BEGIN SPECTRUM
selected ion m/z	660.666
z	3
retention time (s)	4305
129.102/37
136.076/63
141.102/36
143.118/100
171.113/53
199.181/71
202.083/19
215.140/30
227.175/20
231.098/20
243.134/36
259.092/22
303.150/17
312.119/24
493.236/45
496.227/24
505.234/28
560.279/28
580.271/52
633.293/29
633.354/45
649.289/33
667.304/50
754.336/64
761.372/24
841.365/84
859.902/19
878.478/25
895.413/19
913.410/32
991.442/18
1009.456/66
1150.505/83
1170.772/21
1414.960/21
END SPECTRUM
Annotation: int LG-CO = 143.118, int LG = 171.113, a2+ = 199.181, int LT = 215.140, b2+ = 227.175, y5+ = 493.236, y11-H2O++ = 496.227, y11++ = 505.234, y6+ = 580.271, y7-H2O+ = 649.289, y7+ = 667.304, y8+ = 754.336, y9+ = 841.365, y11-H2O+ = 991.442, y11+ = 1009.456
Putative IDs:
#1 LLGPSLTSTTPASSSSGSSSR 90%
Explained intensity: 54% | Bonds covered: 7 of 20 | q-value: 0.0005 | Source protein: Smoothelin (SMTN, P53814) | Protein positions: 364-384 | Species: Homo sapiens

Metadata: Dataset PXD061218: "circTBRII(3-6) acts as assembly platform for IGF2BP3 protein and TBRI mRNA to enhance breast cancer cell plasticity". organism=Homo sapiens. The proteins underwent trypsin digestion. The mass spectrometer used was Orbitrap Exploris 480, with HCD as the fragmentation method.